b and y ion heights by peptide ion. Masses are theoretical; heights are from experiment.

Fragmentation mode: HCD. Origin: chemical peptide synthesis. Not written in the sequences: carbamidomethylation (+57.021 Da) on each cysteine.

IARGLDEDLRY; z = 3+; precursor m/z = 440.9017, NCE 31
<pre>
[182.081:180] = y(1)
[185.128:30] = b(2)
[313.685:60] = b(6)(2+)
[338.182:130] = y(2)
[341.230:20] = b(3)
[398.251:70] = b(4)
[451.266:669] = y(3)
[511.335:90] = b(5)
[566.293:320] = y(4)
[568.788:100] = y(9)(2+)
[570.312:20] = b(10)(2+)
[604.307:999] = y(10)(2+)
[626.362:240] = b(6)
[695.336:140] = y(5)
[755.405:30] = b(7)
[810.363:70] = y(6)
[870.432:30] = b(8)
[980.468:20] = y(8)
</pre>

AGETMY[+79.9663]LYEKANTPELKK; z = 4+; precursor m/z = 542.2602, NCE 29
<pre>
[129.066:500] = b(2)
[147.113:280] = y(1)
[194.650:40] = y(3)(2+)
[258.108:270] = b(3)
[275.208:140] = y(2)
[307.697:310] = y(5)(2+)
[359.156:50] = b(4)
[388.292:200] = y(3)
[415.243:40] = y(7)(2+)
[490.197:150] = b(5)
[514.809:260] = y(9)(2+)
[517.334:60] = y(4)
[559.615:140] = y(13)(3+)
[579.330:280] = y(10)(2+)
[603.295:779] = y(14)(3+)
[614.387:999] = y(5)
[636.977:879] = y(15)(3+)
[660.862:739] = y(11)(2+)
[715.435:110] = y(6)
[717.404:310] = y(12)(2+)
[733.226:130] = b(6)
[829.478:170] = y(7)
[838.918:959] = y(13)(2+)
[846.310:70] = b(7)
[900.515:240] = y(8)
[904.439:250] = y(14)(2+)
[954.962:270] = y(15)(2+)
</pre>

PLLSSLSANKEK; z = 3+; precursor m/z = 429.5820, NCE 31
<pre>
[147.113:150] = y(1)
[211.144:440] = b(2)
[259.650:40] = y(4)(2+)
[276.155:80] = y(2)
[295.169:80] = y(5)(2+)
[324.228:210] = b(3)
[338.685:260] = y(6)(2+)
[395.227:70] = y(7)(2+)
[404.250:130] = y(3)
[411.260:100] = b(4)
[438.743:120] = y(8)(2+)
[482.259:280] = y(9)(2+)
[498.292:290] = b(5)
[518.293:350] = y(4)
[538.801:300] = y(10)(2+)
[589.330:450] = y(5)
[595.343:130] = y(11)(2+)
[611.376:40] = b(6)
[676.362:999] = y(6)
[698.408:10] = b(7)
[789.446:120] = y(7)
[876.479:170] = y(8)
[963.511:290] = y(9)
[1076.595:20] = y(10)
</pre>

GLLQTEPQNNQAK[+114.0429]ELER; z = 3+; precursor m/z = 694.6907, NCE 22
<pre>
[171.113:100] = b(2)
[175.119:30] = y(1)
[284.197:160] = b(3)
[304.162:20] = y(2)
[394.717:20] = y(5)(2+)
[412.255:70] = b(4)
[417.246:20] = y(3)
[430.235:10] = y(6)(2+)
[494.265:10] = y(7)(2+)
[513.303:40] = b(5)
[546.288:50] = y(4)
[551.286:20] = y(8)(2+)
[608.307:30] = y(9)(2+)
[642.346:70] = b(6)
[672.337:10] = y(10)(2+)
[720.863:999] = y(11)(2+)
[785.384:140] = y(12)(2+)
[788.426:30] = y(5)
[835.908:430] = y(13)(2+)
[859.463:40] = y(6)
[899.938:190] = y(14)(2+)
[956.480:70] = y(15)(2+)
[987.522:20] = y(7)
[1101.565:10] = y(8)
[1215.608:10] = y(9)
[1440.719:20] = y(11)
</pre>

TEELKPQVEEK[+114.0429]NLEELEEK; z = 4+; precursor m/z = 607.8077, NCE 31
<pre>
[147.113:140] = y(1)
[203.103:999] = y(3)(2+)
[231.098:679] = b(2)
[276.155:230] = y(2)
[360.140:120] = b(3)
[405.198:110] = y(3)
[445.229:20] = y(7)(2+)
[473.224:50] = b(4)
[502.251:40] = y(8)(2+)
[518.282:190] = y(4)
[592.296:20] = b(10)(2+)
[601.319:30] = b(5)
[609.971:40] = y(14)(3+)
[623.320:100] = y(9)(2+)
[647.325:400] = y(5)
[652.669:80] = y(15)(3+)
[687.841:40] = y(10)(2+)
[690.364:110] = y(16)(3+)
[698.372:40] = b(6)
[713.365:80] = b(11)(2+)
[733.378:200] = y(17)(3+)
[752.362:40] = y(11)(2+)
[770.386:100] = b(12)(2+)
[776.367:689] = y(6)
[801.896:50] = y(12)(2+)
[826.430:50] = b(7)
[889.451:240] = y(7)
[891.449:40] = b(14)(2+)
[914.452:370] = y(14)(2+)
[925.499:20] = b(8)
[978.500:70] = y(15)(2+)
[1003.494:230] = y(8)
[1035.042:30] = y(16)(2+)
[1245.632:20] = y(9)
</pre>

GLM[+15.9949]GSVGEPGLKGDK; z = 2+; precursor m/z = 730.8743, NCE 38
<pre>
[147.113:110] = y(1)
[171.113:250] = b(2)
[262.140:30] = y(2)
[318.148:90] = b(3)
[319.161:250] = y(3)
[375.170:40] = b(4)
[447.256:270] = y(4)
[560.340:40] = y(5)
[617.362:80] = y(6)
[645.822:30] = y(13)(2+)
[714.414:999] = y(7)
[843.457:40] = y(8)
[900.479:320] = y(9)
[999.547:180] = y(10)
[1086.579:80] = y(11)
[1143.600:180] = y(12)
</pre>

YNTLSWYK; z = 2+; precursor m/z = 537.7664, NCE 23
<pre>
[147.113:90] = y(1)
[278.114:669] = b(2)
[310.176:100] = y(2)
[379.161:170] = b(3)
[399.213:10] = y(6)(2+)
[456.235:20] = y(7)(2+)
[492.245:30] = b(4)
[496.255:80] = y(3)
[583.287:440] = y(4)
[696.372:300] = y(5)
[797.419:999] = y(6)
[911.462:270] = y(7)
[928.420:10] = b(7)
</pre>

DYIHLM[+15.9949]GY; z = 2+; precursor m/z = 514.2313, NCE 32
<pre>
[182.081:999] = y(1)
[239.103:939] = y(2)
[279.098:430] = b(2)
[321.666:30] = b(5)(2+)
[386.138:150] = y(3)
[392.182:50] = b(3)
[395.184:30] = b(6)(2+)
[423.694:10] = b(7)(2+)
[456.718:20] = y(7)(2+)
[499.222:190] = y(4)
[529.241:589] = b(4)
[636.281:320] = y(5)
[642.325:529] = b(5)
[749.365:559] = y(6)
[789.360:410] = b(6)
[846.381:240] = b(7)
[912.428:20] = y(7)
</pre>

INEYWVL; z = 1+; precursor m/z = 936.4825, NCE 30
<pre>
[228.134:450] = b(2)
[231.170:30] = y(2)
[357.177:999] = b(3)
[417.250:30] = y(3)
[520.240:240] = b(4)
[706.320:330] = b(5)
[805.388:190] = b(6)
</pre>

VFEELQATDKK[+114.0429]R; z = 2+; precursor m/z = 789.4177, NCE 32
<pre>
[175.119:140] = y(1)
[247.144:500] = b(2)
[376.187:280] = b(3)
[417.257:120] = y(2)
[480.765:80] = y(7)(2+)
[505.229:250] = b(4)
[537.307:150] = y(8)(2+)
[545.352:460] = y(3)
[601.828:160] = y(9)(2+)
[618.313:90] = b(5)
[660.379:170] = y(4)
[666.349:220] = y(10)(2+)
[739.884:230] = y(11)(2+)
[746.372:40] = b(6)
[761.426:460] = y(5)
[832.464:999] = y(6)
[960.522:769] = y(7)
[1073.606:539] = y(8)
[1202.649:290] = y(9)
[1331.691:310] = y(10)
</pre>

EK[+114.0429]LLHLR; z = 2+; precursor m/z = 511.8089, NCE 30
<pre>
[175.119:340] = y(1)
[288.203:340] = y(2)
[372.188:160] = b(2)
[425.262:849] = y(3)
[447.288:170] = y(6)(2+)
[485.272:200] = b(3)
[538.346:729] = y(4)
[598.356:30] = b(4)
[651.430:999] = y(5)
[735.415:60] = b(5)
[848.499:40] = b(6)
</pre>

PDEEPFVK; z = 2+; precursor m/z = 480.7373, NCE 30
<pre>
[147.113:360] = y(1)
[213.087:350] = b(2)
[246.181:210] = y(2)
[342.130:180] = b(3)
[393.250:50] = y(3)
[471.172:400] = b(4)
[490.302:649] = y(4)
[568.225:150] = b(5)
[619.345:100] = y(5)
[715.293:190] = b(6)
[748.388:330] = y(6)
[814.362:40] = b(7)
[863.415:999] = y(7)
</pre>